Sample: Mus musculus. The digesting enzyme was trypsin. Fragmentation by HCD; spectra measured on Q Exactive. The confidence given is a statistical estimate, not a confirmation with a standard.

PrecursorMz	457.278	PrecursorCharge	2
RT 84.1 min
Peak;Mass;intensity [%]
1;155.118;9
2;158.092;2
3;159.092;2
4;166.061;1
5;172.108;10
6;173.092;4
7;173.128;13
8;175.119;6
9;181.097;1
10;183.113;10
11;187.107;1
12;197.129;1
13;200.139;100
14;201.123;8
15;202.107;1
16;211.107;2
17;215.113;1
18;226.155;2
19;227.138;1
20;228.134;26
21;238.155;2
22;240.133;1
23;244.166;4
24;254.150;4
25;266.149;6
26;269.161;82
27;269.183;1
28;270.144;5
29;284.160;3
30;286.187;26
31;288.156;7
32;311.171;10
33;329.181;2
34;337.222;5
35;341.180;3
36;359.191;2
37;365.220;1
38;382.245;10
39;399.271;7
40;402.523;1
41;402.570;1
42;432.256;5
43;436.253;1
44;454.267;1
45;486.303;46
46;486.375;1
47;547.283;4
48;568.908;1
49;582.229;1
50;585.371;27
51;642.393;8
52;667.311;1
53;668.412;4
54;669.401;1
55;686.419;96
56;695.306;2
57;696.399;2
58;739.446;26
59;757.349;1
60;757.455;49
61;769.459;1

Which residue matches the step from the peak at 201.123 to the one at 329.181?
The distance between the peaks is 128.058, which fits the residue mass of glutamine (Q), 128.059.

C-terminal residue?
Arginine, written R.

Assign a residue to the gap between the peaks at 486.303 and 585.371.
Gap of 99.068 observed, consistent with residue mass 99.068 for valine (V).

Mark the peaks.
175.119	y1 +R
486.303	y4 +TLP
585.371	y5 +V
201.123	b2 +LS
329.181	b3 +Q
158.092	y1-NH3
696.399	y6-NH3
183.113	b2-H2O
311.171	b3-H2O
173.128	a2

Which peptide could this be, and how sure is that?
LSQVTLPR (0.95)

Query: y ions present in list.
y1, y4 and y5.

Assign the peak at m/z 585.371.
The ion y5 accounts for m/z 585.371: the last 5 residues (VTLPR), charge 1+.

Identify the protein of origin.
Leucine rich repeat containing 37A (Lrrc37a, B1AWG4), residues 1382 to 1389.